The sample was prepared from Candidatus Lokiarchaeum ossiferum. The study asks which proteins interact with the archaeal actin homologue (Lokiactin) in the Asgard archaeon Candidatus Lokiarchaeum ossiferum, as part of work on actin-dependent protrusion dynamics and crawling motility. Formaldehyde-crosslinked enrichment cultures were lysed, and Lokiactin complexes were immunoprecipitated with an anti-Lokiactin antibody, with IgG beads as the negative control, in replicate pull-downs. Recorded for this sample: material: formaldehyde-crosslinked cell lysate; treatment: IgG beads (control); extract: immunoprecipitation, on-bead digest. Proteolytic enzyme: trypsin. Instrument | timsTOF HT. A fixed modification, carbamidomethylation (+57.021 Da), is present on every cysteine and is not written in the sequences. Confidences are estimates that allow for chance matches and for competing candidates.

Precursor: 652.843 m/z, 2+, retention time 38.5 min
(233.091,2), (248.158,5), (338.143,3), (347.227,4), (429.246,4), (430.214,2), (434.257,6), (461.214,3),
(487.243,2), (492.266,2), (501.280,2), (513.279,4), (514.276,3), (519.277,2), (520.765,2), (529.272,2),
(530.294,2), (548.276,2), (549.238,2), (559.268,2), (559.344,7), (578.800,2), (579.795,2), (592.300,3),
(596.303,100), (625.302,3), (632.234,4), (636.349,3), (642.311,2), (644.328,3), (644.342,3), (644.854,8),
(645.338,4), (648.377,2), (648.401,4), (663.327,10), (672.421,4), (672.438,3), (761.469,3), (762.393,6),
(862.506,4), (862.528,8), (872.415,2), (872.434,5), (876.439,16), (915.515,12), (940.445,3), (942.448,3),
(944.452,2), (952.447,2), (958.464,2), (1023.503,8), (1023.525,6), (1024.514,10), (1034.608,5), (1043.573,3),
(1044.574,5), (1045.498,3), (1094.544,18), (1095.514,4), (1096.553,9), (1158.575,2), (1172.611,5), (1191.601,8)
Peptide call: IPAFNVNDSVTK [firm]
Elemental formula: C58H93N15O19
Share of listed intensity explained: 53%
Bond coverage: 10 of 11
Species: Candidatus Lokiarchaeum
Neutral mass: 1303.671 Da
Order not shown by the fragments: N7-D8
Explained peaks:
* 596.30 = y11(2+)
* 1094.54 = y10
* 876.44 = y8
* 663.33 = y6
* 1023.50 = y9
* 1191.60 = y11
* 434.26 = y4
* 762.39 = y7
* 248.16 = y2
* 347.23 = y3
* 429.25 = b4
* 940.45 = b9-H2O
* 644.33 = precursor-NH3(2+)
* 958.46 = b9
* 430.21 = y8-NH3(2+)
* 529.27 = PAFNV internal
* 1158.58 = b11